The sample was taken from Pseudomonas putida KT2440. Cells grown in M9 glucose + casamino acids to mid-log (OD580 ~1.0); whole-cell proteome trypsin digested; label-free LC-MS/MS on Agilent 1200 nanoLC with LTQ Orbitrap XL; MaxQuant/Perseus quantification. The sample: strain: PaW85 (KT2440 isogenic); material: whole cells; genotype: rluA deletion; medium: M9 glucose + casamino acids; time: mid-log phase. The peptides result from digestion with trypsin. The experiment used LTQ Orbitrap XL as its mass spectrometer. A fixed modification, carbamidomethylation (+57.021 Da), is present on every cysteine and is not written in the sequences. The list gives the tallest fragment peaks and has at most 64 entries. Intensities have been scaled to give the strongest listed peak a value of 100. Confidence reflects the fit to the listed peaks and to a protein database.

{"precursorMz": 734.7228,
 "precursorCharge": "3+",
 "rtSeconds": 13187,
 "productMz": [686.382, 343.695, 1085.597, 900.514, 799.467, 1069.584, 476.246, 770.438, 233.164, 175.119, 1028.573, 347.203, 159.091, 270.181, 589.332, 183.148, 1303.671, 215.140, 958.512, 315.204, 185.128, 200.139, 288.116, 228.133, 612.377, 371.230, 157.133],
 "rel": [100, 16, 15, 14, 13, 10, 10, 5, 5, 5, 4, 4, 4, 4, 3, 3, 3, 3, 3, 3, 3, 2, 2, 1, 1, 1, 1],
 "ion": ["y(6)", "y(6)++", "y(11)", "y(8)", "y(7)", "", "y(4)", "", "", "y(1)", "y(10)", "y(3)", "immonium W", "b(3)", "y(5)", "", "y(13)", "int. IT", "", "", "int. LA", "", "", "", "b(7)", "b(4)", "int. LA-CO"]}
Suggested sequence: GVITGLAWTSMGGATLPIEATR
Match confidence: confident, 99%
Theoretical neutral mass: 2201.1514 Da
Precursor mass error: -2.2 ppm
Explained intensity: 86%
Backbone bonds with an ion: 13 of 21
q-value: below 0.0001
Taxon: Pseudomonas putida
Precursor neutral mass: 2201.147 Da